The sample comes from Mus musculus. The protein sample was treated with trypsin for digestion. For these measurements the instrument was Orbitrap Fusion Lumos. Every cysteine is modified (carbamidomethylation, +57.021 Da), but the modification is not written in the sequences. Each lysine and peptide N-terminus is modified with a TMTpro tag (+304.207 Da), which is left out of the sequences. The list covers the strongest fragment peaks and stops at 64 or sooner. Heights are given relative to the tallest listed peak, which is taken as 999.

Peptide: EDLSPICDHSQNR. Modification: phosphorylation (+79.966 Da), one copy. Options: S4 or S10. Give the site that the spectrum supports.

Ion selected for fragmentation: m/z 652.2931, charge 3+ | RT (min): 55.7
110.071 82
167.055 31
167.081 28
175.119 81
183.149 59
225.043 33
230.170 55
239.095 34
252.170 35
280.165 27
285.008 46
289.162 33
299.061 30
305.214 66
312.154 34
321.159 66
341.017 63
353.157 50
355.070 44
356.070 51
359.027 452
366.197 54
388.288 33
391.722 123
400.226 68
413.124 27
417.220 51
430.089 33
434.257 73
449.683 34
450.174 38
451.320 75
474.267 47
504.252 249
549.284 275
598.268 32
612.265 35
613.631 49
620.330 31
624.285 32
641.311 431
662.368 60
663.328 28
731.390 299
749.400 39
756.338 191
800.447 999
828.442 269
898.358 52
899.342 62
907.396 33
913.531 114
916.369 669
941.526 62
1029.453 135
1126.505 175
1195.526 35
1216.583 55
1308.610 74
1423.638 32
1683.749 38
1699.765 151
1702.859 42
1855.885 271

A modification at S4 accounts for y4 at 504.252, y5 at 641.311 and y7 at 916.369, whereas one at S10 does not. Modified at S4: EDLS(+79.97)PICDHSQNR.

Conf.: 99%
Fragment assignments:
m/z 175.119: y1
m/z 289.162: y2
m/z 417.220: y3
m/z 504.252: y4
m/z 641.311: y5
m/z 321.159: y5++
m/z 756.338: y6
m/z 916.369: y7
m/z 1029.453: y8
m/z 1126.505: y9
m/z 434.257: b1
m/z 549.284: b2
m/z 662.368: b3
m/z 624.285: y5-NH3
m/z 312.154: y5-H2O++
m/z 898.358: y7-H2O
m/z 899.342: y7-NH3
m/z 449.683: y7-H2O++
m/z 450.174: y7-NH3++
m/z 1195.526: y10-H3PO4
m/z 598.268: y10-H3PO4++
m/z 1308.610: y11-H3PO4
m/z 1423.638: y12-H3PO4
m/z 731.390: b4-H3PO4
m/z 828.442: b5-H3PO4
m/z 941.526: b6-H3PO4
m/z 1216.583: b8-H3PO4
m/z 353.157: internal HSQ
m/z 413.124: internal CDH
m/z 110.071: H immonium
m/z 305.214: whole tag